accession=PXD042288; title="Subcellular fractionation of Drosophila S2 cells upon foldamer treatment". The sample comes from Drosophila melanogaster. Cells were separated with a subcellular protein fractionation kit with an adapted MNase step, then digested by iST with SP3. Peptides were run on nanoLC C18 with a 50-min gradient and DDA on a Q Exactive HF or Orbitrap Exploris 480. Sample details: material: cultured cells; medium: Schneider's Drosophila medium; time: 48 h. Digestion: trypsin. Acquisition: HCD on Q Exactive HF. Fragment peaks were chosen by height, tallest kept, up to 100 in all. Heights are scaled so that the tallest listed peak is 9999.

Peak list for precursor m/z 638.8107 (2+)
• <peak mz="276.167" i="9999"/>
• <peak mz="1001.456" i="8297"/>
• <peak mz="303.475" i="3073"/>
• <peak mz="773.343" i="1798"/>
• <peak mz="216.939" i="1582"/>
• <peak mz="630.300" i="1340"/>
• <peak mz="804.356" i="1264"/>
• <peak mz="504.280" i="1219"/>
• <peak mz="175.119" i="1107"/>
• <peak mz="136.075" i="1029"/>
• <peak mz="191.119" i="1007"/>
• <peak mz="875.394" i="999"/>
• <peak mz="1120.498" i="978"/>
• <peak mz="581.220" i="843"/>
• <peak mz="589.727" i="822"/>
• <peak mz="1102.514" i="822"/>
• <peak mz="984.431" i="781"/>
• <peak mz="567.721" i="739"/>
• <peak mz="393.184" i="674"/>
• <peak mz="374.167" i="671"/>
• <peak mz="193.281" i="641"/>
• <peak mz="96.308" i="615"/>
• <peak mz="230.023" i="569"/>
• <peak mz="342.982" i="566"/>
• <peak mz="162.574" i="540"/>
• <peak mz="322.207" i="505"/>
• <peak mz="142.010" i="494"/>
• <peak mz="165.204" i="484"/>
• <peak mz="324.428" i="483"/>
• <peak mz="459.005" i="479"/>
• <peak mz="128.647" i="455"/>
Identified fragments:
- y1, 175.119
- y2, 276.167
- y4, 504.280
- b7, 773.343
- b9, 1001.456
- b10, 1102.514
- y3-NH3, 374.167
- b9-NH3, 984.431
- precursor-NH3++, 630.300
Peptide call: RDIEGSDIDTR
P(correct): 0.90
Other possibilities: none
Modified residues: none
Molecular formula: C50H85N17O22
Calculated mass: 1275.6055 Da
Explained intensity: 58%
Organism: Drosophila melanogaster
Order taken from the database: R1-D7, I8-D9